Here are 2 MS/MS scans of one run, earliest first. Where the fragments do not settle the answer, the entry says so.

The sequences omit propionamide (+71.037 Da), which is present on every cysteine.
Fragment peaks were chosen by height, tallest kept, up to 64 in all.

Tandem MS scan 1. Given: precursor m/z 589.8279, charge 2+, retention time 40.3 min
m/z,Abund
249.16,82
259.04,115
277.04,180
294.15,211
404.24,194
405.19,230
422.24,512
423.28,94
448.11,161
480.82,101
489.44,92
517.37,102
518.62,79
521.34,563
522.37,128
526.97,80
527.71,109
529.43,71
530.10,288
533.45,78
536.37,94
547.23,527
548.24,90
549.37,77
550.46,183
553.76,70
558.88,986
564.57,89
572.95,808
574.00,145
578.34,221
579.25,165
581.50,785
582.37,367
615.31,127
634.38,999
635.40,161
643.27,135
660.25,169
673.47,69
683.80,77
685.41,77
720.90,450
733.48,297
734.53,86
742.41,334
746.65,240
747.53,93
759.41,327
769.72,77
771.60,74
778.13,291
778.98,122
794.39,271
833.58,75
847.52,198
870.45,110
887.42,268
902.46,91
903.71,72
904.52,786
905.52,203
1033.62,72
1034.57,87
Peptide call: not identified

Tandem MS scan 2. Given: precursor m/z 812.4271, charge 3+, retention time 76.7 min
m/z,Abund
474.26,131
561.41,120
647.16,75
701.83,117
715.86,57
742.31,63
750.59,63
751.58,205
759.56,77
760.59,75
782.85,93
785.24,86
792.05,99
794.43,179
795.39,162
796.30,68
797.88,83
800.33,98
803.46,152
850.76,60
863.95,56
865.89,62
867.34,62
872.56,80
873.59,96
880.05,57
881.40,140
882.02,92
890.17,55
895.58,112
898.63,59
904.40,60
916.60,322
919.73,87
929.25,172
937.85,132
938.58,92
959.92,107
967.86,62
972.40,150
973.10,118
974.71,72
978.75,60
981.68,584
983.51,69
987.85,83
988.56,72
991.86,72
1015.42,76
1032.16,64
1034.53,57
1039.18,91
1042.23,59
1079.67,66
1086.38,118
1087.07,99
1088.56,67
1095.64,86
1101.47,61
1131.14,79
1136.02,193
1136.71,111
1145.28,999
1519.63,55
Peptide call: IEDMIKEIESMTVLELSDLVK - confident, 99%
Precursor error: +0.3 ppm
Residues whose order the peaks leave open: I1-E9, S10-T12
Interpreted peaks:
474.26  y4
561.41  y5
701.83  b12-H2O++
751.58  b13-H2O++
803.46  y7
872.56  b15-H2O++
881.40  b15++
898.63  y8-H2O
916.60  y8
929.25  b16-H2O++
937.85  b16++
972.40  b8 or b17-H2O++
981.68  b17++
1015.42  y9
1039.18  b18++
1095.64  b19++
1101.47  b9
1136.02  b20-H2O++
1145.28  b20++
1519.63  b13

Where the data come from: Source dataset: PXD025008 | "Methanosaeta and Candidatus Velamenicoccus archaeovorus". Sample conditions: run type: fraction series; organism: Methanosaeta and Candidatus Velamenicoccus archaeovorus (enrichment culture); material: cells; medium: methanogenic medium with limonene as carbon source; fraction: gel slice 10. Digestion of the proteins employed trypsin. The spectra come from LTQ Orbitrap Velos, and fragmentation was by CID. Fragments were measured at unit resolution, so match them within 0.5 m/z.